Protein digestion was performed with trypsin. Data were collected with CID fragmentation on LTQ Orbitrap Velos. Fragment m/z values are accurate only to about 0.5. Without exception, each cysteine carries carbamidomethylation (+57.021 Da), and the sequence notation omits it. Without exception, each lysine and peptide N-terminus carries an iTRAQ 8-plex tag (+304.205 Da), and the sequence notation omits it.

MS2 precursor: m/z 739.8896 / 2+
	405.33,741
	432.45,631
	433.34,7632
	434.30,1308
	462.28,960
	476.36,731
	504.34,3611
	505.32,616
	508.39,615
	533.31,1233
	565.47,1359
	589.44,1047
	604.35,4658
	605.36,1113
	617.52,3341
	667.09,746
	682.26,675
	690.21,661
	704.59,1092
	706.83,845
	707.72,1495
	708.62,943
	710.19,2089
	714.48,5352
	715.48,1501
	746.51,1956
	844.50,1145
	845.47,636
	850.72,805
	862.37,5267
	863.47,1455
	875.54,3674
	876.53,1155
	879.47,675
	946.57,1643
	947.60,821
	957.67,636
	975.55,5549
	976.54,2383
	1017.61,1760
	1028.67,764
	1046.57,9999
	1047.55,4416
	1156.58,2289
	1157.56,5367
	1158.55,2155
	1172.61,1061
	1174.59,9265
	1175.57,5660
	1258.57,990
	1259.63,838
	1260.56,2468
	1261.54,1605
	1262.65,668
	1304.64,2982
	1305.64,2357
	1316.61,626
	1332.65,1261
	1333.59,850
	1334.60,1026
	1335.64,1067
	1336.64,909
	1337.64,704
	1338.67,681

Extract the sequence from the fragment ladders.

At charge 2+, a precursor m/z of 739.8896 gives a neutral mass of 1477.765 Da.

The y ions, taken from the C-terminus, build up from water plus a proton (19.018):
y? 462.28: +443.26 = an unassigned stretch
y? 533.31: +71.03 = A
y? 604.35: +71.04 = A
y? 862.37: +258.02 = tentatively E + E
y? 975.55: +113.18 = L/I
y? 1046.57: +71.02 = A
Gap from the last y ion to MH+: 432.20 = Q with the terminal +304.21

Here is the b series, read from the N-terminus and starting from a proton (1.007):
b1 433.34: +432.33 = Q with the terminal +304.21
b2 504.34: +71.00 = A
b3 617.52: +113.18 = L/I
b4 746.51: +128.99 = E
b5 875.54: +129.03 = E
b6 946.57: +71.03 = A
b7 1017.61: +71.04 = A
b? 1304.64: +287.03 = perhaps M + R, or T + W (order unknown)
From the final b ion to the full peptide (MH+, water subtracted): 156.12 = R

Partial sequence: QALEEAA[287.03 Da]R. L is written for L/I.

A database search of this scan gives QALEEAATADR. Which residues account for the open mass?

- TAD: calculated 287.112, observed 287.03
The peptide's calculated mass is 1477.768 Da.

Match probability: 99%
Assignments:
| m/z | ion |
|---|---|
| 1046.57 | y10+ |
| 433.34 | b1+ |
| 975.55 | y9+ |
| 862.37 | y8+ |
| 604.35 | y6+ |
| 1047.55 | y10+ 13C |
| 875.54 | b5+ |
| 504.34 | b2+ |
| 617.52 | b3+ |
| 1304.64 | b10+ |
| 976.54 | y9+ 13C |
| 1305.64 | b10+ 13C |
| 746.51 | b4+ |
| 1017.61 | b7+ |
| 946.57 | b6+ |
| 863.47 | y8+ 13C |
| 434.30 | b1+ 13C |
| 533.31 | y5+ |
| 876.53 | b5+ 13C |
| 605.36 | y6+ 13C |
| 1172.61 | b9-NH3+ |
| 589.44 | a3+ |
| 462.28 | y4+ |
| 947.60 | b6+ 13C |
| 1028.67 | y10-H2O+ |
| 405.33 | a1+ |
| 476.36 | a2+ |
| 505.32 | b2+ 13C |